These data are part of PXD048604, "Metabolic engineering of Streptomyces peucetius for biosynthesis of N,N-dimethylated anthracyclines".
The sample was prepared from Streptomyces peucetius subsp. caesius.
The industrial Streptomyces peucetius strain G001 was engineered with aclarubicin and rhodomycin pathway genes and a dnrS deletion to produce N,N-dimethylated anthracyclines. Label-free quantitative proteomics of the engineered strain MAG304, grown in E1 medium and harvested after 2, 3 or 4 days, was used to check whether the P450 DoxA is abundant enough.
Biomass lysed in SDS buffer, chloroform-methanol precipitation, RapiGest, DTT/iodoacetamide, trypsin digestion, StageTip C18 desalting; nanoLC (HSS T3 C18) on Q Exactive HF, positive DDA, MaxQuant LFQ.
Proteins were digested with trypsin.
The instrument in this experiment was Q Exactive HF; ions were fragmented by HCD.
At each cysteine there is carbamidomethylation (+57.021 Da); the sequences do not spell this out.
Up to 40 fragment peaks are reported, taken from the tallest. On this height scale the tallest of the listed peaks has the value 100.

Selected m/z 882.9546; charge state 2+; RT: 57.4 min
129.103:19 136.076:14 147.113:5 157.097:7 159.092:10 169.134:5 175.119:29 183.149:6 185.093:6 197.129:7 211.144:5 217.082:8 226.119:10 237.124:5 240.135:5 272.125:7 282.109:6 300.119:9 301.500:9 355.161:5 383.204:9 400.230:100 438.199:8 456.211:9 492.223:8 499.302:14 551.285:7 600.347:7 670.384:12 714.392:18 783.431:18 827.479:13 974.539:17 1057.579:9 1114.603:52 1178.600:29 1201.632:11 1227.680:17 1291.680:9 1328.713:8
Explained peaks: 175.119 = y1, 400.230 = y3, 499.302 = y4, 600.347 = y5, 714.392 = y6, 827.479 = y7, 974.539 = y8, 1178.600 = y10, 1291.680 = y11, 157.097 = b2, 272.125 = b3, 383.204 = y3-NH3, 1057.579 = y9-CH4SO, 1114.603 = y10-CH4SO, 1227.680 = y11-CH4SO, 355.161 = b4-H2O, 456.211 = b5-H2O, 129.103 = a2, 169.134 = internal VP-CO, 197.129 = internal VP, 217.082 = internal DT, 226.119 = internal PQ
Best hit: GVDTTIGM(+15.99)FLNTVPQR
Conf.: 99%
Alternatives: none found
Molecular formula: C76H125N21O25S | Calculated mass: 1763.8876 Da | Precursor mass error: +4.0 ppm | Matched intensity: 72% | Cleavages seen: 11 of 15 | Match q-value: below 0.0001